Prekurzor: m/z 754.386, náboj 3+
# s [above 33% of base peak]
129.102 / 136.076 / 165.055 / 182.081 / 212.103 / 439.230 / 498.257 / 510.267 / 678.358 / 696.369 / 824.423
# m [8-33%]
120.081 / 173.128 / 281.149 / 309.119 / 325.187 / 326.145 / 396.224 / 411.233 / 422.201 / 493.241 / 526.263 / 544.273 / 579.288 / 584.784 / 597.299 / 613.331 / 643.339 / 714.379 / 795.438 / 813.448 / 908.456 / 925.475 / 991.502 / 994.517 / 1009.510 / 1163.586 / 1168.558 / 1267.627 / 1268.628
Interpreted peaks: y1 = 182.081; y2 = 281.149; y9 = 994.517; b2 = 212.103; b3 = 326.145; b4 = 439.230; b5 = 510.267; b6 = 597.299; b7 = 696.369; b8 = 824.423; b9 = 925.475; b11 = 1168.558; b12 = 1267.627; b3-NH3 = 309.119; b4-NH3 = 422.201; b5-NH3 = 493.241; b6-H2O = 579.288; b7-H2O = 678.358; a4 = 411.233; internal PNI = 325.187; internal PNIA = 396.224; imm. Y = 136.076; b12 isotope = 1268.628
Ranking:
#1 NPNIASVQTNEVGLKQADTVY, 99%
Monoisotopic mass: 2260.1335 Da | Backbone bonds with an ion: 12 of 20 | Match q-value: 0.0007 | Observed mass: 2260.136 Da

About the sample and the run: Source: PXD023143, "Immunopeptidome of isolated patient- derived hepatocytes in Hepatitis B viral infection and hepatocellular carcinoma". Species: Homo sapiens. Experimental condition: extract: HLA-I bound peptides (immunoprecipitation). Enzyme: none (no digestion step). Run on Orbitrap Fusion Lumos, fragmented with HCD.